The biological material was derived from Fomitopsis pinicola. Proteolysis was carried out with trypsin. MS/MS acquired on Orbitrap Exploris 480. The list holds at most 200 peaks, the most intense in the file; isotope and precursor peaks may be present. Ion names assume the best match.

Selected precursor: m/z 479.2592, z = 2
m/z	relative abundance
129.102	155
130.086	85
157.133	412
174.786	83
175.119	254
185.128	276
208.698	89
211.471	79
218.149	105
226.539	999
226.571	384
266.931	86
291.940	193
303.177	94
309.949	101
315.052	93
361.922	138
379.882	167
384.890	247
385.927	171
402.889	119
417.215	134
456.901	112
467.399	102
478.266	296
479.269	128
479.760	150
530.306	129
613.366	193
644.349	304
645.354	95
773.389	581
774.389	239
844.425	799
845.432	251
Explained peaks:
  175.119 y1 +R
  303.177 y2 +Q
  530.306 y4 +LN
  644.349 y5 +N
  773.389 y6 +E
  844.425 y7 +A
  185.128 b2 +IA
  157.133 a2
  645.354 y5+i
  774.389 y6+i
  845.432 y7+i
Leading candidate: IAENLNQR [99%]
PTMs: none
Calculated monoisotopic mass: 956.5039 Da
Explained intensity: 44%
Bonds covered: 6 of 7
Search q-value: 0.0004
From protein: Transcription elongation factor SPT5 (FOMPIDRAFT_1035595, S8EE70)
Location: 137-144
Residues the ladder does not order: L5-N6